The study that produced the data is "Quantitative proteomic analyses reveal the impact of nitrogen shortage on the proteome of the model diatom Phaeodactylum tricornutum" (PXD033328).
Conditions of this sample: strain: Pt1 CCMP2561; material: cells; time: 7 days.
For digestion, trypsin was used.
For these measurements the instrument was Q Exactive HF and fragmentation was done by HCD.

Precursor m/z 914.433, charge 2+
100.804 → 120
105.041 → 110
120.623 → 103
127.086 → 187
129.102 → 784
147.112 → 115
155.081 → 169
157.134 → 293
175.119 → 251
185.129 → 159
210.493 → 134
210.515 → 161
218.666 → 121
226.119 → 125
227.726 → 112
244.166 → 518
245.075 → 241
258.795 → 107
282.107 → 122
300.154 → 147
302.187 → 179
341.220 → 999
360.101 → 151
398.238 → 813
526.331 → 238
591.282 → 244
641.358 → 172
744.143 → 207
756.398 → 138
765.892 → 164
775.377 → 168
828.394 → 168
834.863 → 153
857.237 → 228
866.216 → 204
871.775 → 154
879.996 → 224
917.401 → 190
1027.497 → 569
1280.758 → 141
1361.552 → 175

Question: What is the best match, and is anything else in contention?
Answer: ALDEDKEGVDDDKGPPK
Reliability: almost certain, 99%

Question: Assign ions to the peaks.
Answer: y3 at 341.220, y4 at 398.238, y1-18 at 129.102, y10 at 1027.497, y2 at 244.166, a2 at 157.134, internal-DE at 245.075, y5 at 526.331, internal-GP-28 at 127.086, y6 at 641.358, internal-GP at 155.081, b2 at 185.129, internal-DED at 360.101, b3 at 300.154, y7 at 756.398, y1 at 147.112

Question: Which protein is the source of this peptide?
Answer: Plastid lipid-associated protein/fibrillin conserved domain-containing protein (PTTT1_LOCUS54028, A0A8J9SJ76), residues 365 to 381.

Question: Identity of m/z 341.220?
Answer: The ion at m/z 341.220 is y3, corresponding to the last 3 residues (PPK), charge 1+.

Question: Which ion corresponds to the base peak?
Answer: What appears at m/z 341.220 is y3, namely the last 3 residues (PPK), charge 1+.